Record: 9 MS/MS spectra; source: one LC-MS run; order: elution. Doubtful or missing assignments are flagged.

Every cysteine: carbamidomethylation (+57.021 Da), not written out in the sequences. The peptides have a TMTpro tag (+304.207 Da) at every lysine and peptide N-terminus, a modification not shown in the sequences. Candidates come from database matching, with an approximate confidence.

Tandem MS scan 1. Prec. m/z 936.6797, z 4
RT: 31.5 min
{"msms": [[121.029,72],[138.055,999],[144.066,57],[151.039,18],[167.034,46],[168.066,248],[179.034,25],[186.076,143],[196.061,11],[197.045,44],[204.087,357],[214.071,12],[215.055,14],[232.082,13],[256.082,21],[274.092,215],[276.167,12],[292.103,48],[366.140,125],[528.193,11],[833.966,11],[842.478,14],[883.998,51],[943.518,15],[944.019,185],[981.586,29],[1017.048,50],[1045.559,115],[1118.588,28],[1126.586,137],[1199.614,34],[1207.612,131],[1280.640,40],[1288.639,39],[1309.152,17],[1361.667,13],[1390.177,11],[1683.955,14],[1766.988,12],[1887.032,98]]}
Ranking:
1) KEDALN[Glycan:HexNAc4Hex5Fuc1NeuAc1]ETR, 90%
Modifications: an N-glycan of composition HexNAc4Hex5Fuc1NeuAc1 on N6; Protein match: Clusterin (CLU, P10909)
Peaks accounted for: ox HexNAc fragment (138.06), ox HexNAc (204.09), ox HexNAc-2H2O (168.07), ox NeuAc-H2O (274.09), Y1 2+ (944.02), ox HexNAc-H2O (186.08), Y3 2+ (1126.59), Y4 2+ (1207.61), ox HexHexNAc (366.14), Y2 2+ (1045.56), Y1 (1887.03), ox HexNAc fragment (144.07), Y1+Fuc 2+ (1017.05), ox NeuAc (292.10), Y5 2+ (1288.64), b3 (981.59), Y2+Fuc 2+ (1118.59), Y0 (1683.96), Y0 2+ (842.48), y2 (276.17), ox Hex2HexNAc (528.19)

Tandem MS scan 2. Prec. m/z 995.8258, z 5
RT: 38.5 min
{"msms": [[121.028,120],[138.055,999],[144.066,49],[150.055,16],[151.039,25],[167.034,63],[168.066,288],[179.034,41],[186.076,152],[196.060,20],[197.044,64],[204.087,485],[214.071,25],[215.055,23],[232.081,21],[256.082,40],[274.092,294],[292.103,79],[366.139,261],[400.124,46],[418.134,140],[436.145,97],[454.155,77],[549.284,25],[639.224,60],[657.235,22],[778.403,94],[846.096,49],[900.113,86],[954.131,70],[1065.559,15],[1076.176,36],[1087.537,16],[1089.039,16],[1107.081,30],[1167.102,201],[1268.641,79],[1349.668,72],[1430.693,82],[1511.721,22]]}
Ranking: unidentified

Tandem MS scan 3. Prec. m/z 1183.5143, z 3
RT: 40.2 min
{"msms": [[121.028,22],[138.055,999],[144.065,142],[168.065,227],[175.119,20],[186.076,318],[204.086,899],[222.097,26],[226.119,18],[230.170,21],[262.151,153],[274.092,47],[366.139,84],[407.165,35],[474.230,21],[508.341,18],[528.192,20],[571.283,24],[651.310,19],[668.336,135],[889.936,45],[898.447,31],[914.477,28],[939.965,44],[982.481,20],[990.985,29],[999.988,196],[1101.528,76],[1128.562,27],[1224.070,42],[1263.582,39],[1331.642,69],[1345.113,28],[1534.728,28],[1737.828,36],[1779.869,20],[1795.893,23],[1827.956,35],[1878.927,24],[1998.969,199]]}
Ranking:
1) FENQTGFPPPDSR with an N-glycan of about 1753 Da, composition not settled, 90%
Peaks accounted for: ox HexNAc fragment (138.06), ox HexNAc (204.09), ox HexNAc-H2O (186.08), ox HexNAc-2H2O (168.07), Y1 (1998.97), Y1 2+ (999.99), y2 (262.15), ox HexNAc fragment (144.07), y6 (668.34), ox HexHexNAc (366.14), y10 (1101.53), Y4 2+ (1263.58), Y0 2+ (898.45), b7 (1128.56), y5 (571.28), Y0 (1795.89), y4 (474.23), y1 (175.12), ox Hex2HexNAc (528.19), y6-NH3 (651.31)

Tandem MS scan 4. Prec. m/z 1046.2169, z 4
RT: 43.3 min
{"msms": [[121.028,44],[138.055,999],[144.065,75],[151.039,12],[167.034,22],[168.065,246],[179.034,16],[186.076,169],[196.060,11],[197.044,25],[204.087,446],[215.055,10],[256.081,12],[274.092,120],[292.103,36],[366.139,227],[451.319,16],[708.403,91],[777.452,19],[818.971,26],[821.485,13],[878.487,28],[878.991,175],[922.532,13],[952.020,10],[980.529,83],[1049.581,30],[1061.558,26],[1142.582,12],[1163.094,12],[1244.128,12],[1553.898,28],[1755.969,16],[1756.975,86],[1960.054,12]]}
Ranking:
1) GGN[Glycan:HexNAc6Hex6Fuc1NeuAc1]VTLPCK, 90%
Modifications: an N-glycan of composition HexNAc6Hex6Fuc1NeuAc1 on N3; Protein match: Hyaluronan and proteoglycan link protein 1 (HAPLN1, P10915)
Peaks accounted for: ox HexNAc fragment (138.06), ox HexNAc (204.09), ox HexNAc-2H2O (168.07), ox HexHexNAc (366.14), Y1 2+ (878.99), ox HexNAc-H2O (186.08), ox NeuAc-H2O (274.09), y3 (708.40), Y1 (1756.98), Y2 2+ (980.53), ox HexNAc fragment (144.07), ox NeuAc (292.10), Y0 (1553.90), Y3 2+ (1061.56), Y0 2+ (777.45), y1 (451.32), y4 (821.49), y5 (922.53), Y2 (1960.05), Y4 2+ (1142.58), Y1+Fuc 2+ (952.02)

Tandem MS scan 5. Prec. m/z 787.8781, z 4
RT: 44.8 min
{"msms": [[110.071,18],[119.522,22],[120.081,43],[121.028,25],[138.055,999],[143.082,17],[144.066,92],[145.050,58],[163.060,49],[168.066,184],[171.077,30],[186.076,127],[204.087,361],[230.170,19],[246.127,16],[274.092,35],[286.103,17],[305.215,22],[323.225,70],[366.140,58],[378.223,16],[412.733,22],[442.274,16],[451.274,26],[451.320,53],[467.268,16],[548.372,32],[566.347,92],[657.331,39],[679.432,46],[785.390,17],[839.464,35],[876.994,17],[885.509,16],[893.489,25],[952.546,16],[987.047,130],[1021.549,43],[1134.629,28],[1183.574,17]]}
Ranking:
1) N[Glycan:HexNAc2Hex6]VTAQICIDK, 90%
Modifications: an N-glycan of composition HexNAc2Hex6 on N1; Protein match: Collagen alpha-1(VI) chain (COL6A1, P12109)
Peaks accounted for: ox HexNAc fragment (138.06), ox HexNAc (204.09), ox HexNAc-2H2O (168.07), Y1 2+ (987.05), ox HexNAc-H2O (186.08), ox HexNAc fragment (144.07), y2 (566.35), ox HexHexNAc (366.14), y1 (451.32), y3 (679.43), y4 (839.46), whole tag (305.22), Y0 2+ (885.51), y5 (952.55)

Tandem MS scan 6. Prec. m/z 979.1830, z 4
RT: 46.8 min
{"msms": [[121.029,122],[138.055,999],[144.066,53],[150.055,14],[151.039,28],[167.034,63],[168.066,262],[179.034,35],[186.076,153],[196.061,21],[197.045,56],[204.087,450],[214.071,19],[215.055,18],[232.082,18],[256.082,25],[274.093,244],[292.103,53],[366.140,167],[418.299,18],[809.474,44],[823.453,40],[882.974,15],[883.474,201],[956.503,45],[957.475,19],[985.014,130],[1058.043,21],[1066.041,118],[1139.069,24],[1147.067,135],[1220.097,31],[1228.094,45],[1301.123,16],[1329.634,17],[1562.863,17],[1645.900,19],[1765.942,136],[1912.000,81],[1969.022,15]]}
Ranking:
1) LYLDHNN[Glycan:HexNAc4Hex5Fuc1NeuAc2]LTR, 90%
Modifications: an N-glycan of composition HexNAc4Hex5Fuc1NeuAc2 on N7; Protein match: Fibromodulin (FMOD, Q06828)
Peaks accounted for: ox HexNAc fragment (138.06), ox HexNAc (204.09), ox HexNAc-2H2O (168.07), ox NeuAc-H2O (274.09), Y1 2+ (883.47), ox HexHexNAc (366.14), ox HexNAc-H2O (186.08), Y1 (1765.94), Y4 2+ (1147.07), Y2 2+ (985.01), Y3 2+ (1066.04), Y1+Fuc (1912.00), ox NeuAc (292.10), ox HexNAc fragment (144.07), Y5 2+ (1228.09), Y1+Fuc 2+ (956.50), b4 (809.47), Y2+Fuc 2+ (1058.04), b1 (418.30), Y0 (1562.86), Y2 (1969.02)

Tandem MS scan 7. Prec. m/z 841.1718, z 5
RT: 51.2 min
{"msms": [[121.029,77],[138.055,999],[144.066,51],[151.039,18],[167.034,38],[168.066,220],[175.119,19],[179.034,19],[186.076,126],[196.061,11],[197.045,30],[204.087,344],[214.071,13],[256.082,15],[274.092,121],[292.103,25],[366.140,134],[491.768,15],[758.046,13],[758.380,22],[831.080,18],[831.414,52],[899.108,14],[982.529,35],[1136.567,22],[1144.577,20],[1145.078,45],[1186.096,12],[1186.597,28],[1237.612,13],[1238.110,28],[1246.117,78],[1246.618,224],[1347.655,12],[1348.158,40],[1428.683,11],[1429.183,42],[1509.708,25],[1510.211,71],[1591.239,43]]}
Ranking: unassigned

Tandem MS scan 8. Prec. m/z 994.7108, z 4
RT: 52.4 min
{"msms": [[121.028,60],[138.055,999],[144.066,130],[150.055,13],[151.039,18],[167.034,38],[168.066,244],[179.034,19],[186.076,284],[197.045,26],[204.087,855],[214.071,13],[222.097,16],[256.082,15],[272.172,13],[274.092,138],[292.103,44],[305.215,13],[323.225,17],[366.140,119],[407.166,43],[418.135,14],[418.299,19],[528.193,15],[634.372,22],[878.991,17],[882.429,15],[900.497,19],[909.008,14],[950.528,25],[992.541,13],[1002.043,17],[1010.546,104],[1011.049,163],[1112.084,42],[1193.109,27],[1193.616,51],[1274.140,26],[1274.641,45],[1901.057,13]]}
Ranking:
1) ITDIEN[Glycan:HexNAc6Hex4NeuAc1]GSLANIPR selected as M+1, 90%
Modifications: an N-glycan of composition HexNAc6Hex4NeuAc1 on N6; Protein match: Asporin (ASPN, Q9BXN1)
Peaks accounted for: ox HexNAc fragment (138.06), ox HexNAc (204.09), ox HexNAc-H2O (186.08), ox HexNAc-2H2O (168.07), Y1 2+ 13C (1011.05), ox NeuAc-H2O (274.09), ox HexNAc fragment (144.07), ox HexHexNAc (366.14), Y1 2+ (1010.55), Y3 2+ 13C (1193.62), Y4 2+ 13C (1274.64), ox NeuAc (292.10), Y2 2+ (1112.08), Y3 2+ (1193.11), Y4 2+ (1274.14), b3 (634.37), b1 (418.30), ox Hex2HexNAc (528.19), Y0 2+ (909.01), y2 (272.17), whole tag (305.22)

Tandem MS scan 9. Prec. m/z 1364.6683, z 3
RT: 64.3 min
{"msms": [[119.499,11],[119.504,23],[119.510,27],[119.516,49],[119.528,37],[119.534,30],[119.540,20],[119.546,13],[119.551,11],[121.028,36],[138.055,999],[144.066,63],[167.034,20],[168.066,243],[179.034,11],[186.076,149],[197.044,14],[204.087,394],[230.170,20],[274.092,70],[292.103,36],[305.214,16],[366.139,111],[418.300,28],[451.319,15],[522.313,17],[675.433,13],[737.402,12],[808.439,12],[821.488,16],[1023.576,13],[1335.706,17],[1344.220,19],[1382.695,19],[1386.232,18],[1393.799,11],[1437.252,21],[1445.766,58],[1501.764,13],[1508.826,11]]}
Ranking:
1) LGLSFNSISAVDNGSLANTPHLR plus an N-glycan near 1404 Da; its composition is open, taking the precursor as the M+1 isotope peak, 90%
Peaks accounted for: ox HexNAc fragment (138.06), ox HexNAc (204.09), ox HexNAc-2H2O (168.07), ox HexNAc-H2O (186.08), ox HexHexNAc (366.14), ox HexNAc fragment (144.07), Y1 2+ (1445.77), b1 (418.30), Y0 2+ (1344.22), y4 (522.31), whole tag (305.21), b4 (675.43), b7 (1023.58), y6 (737.40), y7 (808.44), b12 (1508.83), b11 (1393.80)

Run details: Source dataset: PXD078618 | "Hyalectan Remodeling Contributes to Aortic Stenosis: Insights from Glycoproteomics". Origin (species): Homo sapiens. Conditions of this sample: material: aortic valve leaflet; extract: guanidine HCl extract, glycopeptide enriched (HILIC-Z); multiplexed groups: control valve, noncalcified and calcified regions of diseased valve, pooled reference. Protease used: trypsin. Fragmentation: HCD; instrument: Orbitrap Ascend.